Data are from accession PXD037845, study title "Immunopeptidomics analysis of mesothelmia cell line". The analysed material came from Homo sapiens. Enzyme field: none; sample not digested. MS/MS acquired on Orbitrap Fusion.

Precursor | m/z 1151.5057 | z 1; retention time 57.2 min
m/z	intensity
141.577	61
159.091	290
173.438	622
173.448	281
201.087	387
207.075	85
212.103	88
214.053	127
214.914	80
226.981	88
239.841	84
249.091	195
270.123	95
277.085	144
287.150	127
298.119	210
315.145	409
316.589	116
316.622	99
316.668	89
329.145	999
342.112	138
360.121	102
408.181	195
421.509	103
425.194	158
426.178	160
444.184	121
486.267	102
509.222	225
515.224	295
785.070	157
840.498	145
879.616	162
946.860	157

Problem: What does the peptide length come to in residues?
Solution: The peptide is 9 residues long.

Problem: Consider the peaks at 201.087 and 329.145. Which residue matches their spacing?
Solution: They sit 128.058 apart, and that matches glutamine (Q) (residue mass 128.059).

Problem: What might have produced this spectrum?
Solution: {"AEQWQTM[+15.9949]EI": 0.99}

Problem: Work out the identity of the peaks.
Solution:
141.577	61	unknown
159.091	290	immonium W
173.438	622	unknown
173.448	281	unknown
201.087	387	b2
207.075	85	unknown
212.103	88	unknown
214.053	127	unknown
214.914	80	unknown
226.981	88	unknown
239.841	84	unknown
249.091	195	unknown
270.123	95	unknown
277.085	144	unknown
287.150	127	unknown
298.119	210	unknown
315.145	409	unknown
316.589	116	unknown
316.622	99	unknown
316.668	89	unknown
329.145	999	b3
342.112	138	unknown
360.121	102	unknown
408.181	195	y3
421.509	103	unknown
425.194	158	unknown
426.178	160	int(EQW-H2O)
444.184	121	int(EQW)
486.267	102	unknown
509.222	225	y4
515.224	295	b4
785.070	157	unknown
840.498	145	unknown
879.616	162	unknown
946.860	157	unknown

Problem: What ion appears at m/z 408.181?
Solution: m/z 408.181: y3, the last 3 residues (MEI), charge 1+.